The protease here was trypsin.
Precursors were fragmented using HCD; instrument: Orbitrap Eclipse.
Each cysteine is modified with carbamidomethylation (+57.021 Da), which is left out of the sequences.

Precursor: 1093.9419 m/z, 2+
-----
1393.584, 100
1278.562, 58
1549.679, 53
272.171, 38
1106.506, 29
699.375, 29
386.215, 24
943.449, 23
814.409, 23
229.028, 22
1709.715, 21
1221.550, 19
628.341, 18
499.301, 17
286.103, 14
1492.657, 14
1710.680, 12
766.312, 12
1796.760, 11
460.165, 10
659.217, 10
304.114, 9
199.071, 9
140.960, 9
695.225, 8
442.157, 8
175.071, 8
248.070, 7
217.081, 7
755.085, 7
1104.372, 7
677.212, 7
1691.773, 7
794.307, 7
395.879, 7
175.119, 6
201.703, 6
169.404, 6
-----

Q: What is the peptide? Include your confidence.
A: SSESSCGVDGDYEDAELNPR
Match probability: 0.99

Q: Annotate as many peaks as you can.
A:
* 175.07 = b2
* 175.12 = y1
* 199.07 = internal SE-H2O
* 217.08 = internal SE
* 248.07 = internal SC
* 272.17 = y2
* 286.10 = b3-H2O
* 304.11 = b3
* 386.22 = y3
* 460.17 = b5-H2O
* 499.30 = y4
* 628.34 = y5
* 677.21 = b7-H2O
* 695.23 = b7
* 699.38 = y6
* 794.31 = b8
* 814.41 = y7
* 943.45 = y8
* 1106.51 = y9
* 1221.55 = y10
* 1278.56 = y11
* 1393.58 = y12
* 1492.66 = y13
* 1549.68 = y14
* 1709.72 = y15
* 1796.76 = y16

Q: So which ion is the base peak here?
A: The peak at m/z 1393.584 is y12: the last 12 residues (DGDYEDAELNPR), charge 1+.

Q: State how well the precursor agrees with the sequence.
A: theoretical_mz=1093.9426; error=-0.6 ppm.

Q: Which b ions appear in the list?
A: b2, b3, b7 and b8.